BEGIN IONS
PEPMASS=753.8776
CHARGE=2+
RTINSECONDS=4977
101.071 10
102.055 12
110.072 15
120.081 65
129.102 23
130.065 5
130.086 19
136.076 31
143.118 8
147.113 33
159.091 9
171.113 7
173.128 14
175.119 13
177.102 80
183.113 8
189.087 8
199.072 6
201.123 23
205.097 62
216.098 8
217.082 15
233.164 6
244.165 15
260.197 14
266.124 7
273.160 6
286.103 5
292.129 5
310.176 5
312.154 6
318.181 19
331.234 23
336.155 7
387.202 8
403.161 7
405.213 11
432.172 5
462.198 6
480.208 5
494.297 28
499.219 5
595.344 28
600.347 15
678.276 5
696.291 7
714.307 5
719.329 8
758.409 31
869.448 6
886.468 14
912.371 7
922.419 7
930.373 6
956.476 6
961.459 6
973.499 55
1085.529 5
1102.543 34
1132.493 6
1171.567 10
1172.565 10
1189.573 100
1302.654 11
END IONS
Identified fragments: 147.113 y(1) | 260.197 y(2) | 331.234 y(3) | 494.297 y(4) | 595.344 y(5) | 758.409 y(6) | 886.468 y(7) | 973.499 y(8) | 1102.543 y(9) | 1189.573 y(10) | 1302.654 y(11) | 205.097 b(2) | 318.181 b(3) | 405.213 b(4) | 129.102 y(1)-H2O | 130.086 y(1)-NH3 | 869.448 y(7)-NH3 | 956.476 y(8)-NH3 | 1171.567 y(10)-H2O | 387.202 b(4)-H2O | 177.102 a(2) | 173.128 internal IS-CO | 183.113 internal IS-H2O | 189.087 internal SE-CO | 199.072 internal SE-H2O | 201.123 internal IS | 216.098 internal SQ | 217.082 internal SE | 292.129 internal QY | 336.155 internal TYA | 432.172 internal SESQ | 480.208 internal SQYT | 499.219 internal YTYA | 101.071 immonium Q | 102.055 immonium E | 120.081 immonium F | 136.076 immonium Y | 1172.565 y(10)-H2O M+1
Interpretation: GFISESQYTYALK (confidence 99%)
Modified residues: none
Theoretical neutral mass: 1505.7402 Da
Source protein: Complement factor H (CFH, P08603)
Residues: 458-470
Organism: Homo sapiens
Order not fixed by the main ion series: G1-F2

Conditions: The sample derives from Homo sapiens. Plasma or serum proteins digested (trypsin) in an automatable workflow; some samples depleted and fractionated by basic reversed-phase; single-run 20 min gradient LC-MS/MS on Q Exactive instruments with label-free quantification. Fragmentation technique: HCD.